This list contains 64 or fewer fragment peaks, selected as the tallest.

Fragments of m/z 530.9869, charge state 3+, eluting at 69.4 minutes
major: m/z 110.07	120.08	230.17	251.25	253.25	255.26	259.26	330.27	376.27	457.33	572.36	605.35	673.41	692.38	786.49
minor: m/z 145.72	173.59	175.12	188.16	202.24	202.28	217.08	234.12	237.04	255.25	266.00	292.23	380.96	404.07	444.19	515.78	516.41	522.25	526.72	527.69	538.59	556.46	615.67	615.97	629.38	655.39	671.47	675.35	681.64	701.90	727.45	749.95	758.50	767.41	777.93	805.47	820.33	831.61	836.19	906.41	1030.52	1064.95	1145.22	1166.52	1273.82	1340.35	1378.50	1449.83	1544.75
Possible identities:
- K(+229.16)VDTLISNDK(+229.16), 0.95
Cleavages seen: 7 of 9 | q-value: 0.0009
Peak identities:
y_1	376.27
y_3	605.35
y_4	692.38
y_5	805.47
b_2	457.33
b_3	572.36
b_4	673.41
b_5	786.49
y_4-NH3	675.35
b_4-H2O	655.39
a_1	330.27
a_5	758.50
intact tag	230.17

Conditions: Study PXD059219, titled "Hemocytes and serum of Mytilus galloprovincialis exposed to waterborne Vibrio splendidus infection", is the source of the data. The sample was taken from Mytilus galloprovincialis. The digesting enzyme was trypsin. The spectra were recorded on LTQ Orbitrap Elite.